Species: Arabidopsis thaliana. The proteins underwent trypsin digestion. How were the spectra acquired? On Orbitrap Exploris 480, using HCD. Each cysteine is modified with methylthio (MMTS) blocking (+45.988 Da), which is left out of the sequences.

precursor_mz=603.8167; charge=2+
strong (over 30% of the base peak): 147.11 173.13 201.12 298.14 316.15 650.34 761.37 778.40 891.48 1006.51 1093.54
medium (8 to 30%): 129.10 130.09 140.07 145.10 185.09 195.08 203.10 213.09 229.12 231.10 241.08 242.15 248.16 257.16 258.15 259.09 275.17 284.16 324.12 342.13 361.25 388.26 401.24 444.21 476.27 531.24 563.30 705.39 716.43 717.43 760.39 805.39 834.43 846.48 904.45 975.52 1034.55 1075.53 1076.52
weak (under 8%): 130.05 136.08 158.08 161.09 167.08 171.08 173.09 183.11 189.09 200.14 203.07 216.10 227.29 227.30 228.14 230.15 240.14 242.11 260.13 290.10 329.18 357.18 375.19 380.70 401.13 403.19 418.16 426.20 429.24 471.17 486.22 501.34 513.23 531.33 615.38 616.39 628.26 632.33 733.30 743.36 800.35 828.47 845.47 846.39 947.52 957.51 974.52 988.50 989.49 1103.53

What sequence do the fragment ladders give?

From precursor m/z 603.8167 and charge 2+, the neutral mass comes to 1205.619 Da.

y series, read from the C-terminus, beginning at water plus a proton (19.018):
y1 147.11: +128.09 = K
y2 248.16: +101.05 = T
y3 361.25: +113.09 = L/I
y4 476.27: +115.02 = D
y5 563.30: +87.03 = S
y6 650.34: +87.04 = S
y7 778.40: +128.06 = Q
y8 891.48: +113.08 = L/I
y9 1006.51: +115.03 = D
y10 1093.54: +87.03 = S
Step from the last y ion to MH+: 113.09 = L/I

b fragments, read from the N-terminus, starting with one proton (1.007):
b2 201.12: +200.11 = maybe L/I + S, or T + V; order not shown
b3 316.15: +115.03 = D
b4 429.24: +113.09 = L/I
b ion 846.39: +417.15 = unidentified residues
From the end of the b ladder to the whole peptide (MH+, less water): 342.23 = unidentified residues

Assigned peptide ISDLQSSDITK, theoretical mass 1205.614 Da. The ladders do not distinguish L from I.

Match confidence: 0.99
Ions assigned: 1093.54 [y10]; 650.34 [y6]; 1006.51 [y9]; 316.15 [b3]; 201.12 [b2]; 173.13 [a2]; 778.40 [y7]; 891.48 [y8]; 761.37 [y7-17]; 147.11 [y1]; 298.14 [b3-18]; 248.16 [y2]; 129.10 [y1-18]; 563.30 [y5]; 130.09 [y1-17]; 361.25 [y3]; 242.15 [LQ internal]; 760.39 [y7-18]; 401.24 [a4]; 1075.53 [y10-18]; 1076.52 [y10-17]; 476.27 [y4]; 444.21 [SDLQ internal]; 229.12 [DL internal]; 329.18 [LQS internal]; 216.10 [QS internal]; 203.07 [SD internal]; 290.10 [SSD internal]; 357.18 [DLQ internal]; 989.49 [y9-17]; 418.16 [QSSD internal]; 988.50 [y9-18]; 183.11 [b2-18]; 429.24 [b4]; 380.70 [y7-18^2]; 632.33 [y6-18]; 846.39 [b8]; 230.15 [y2-18]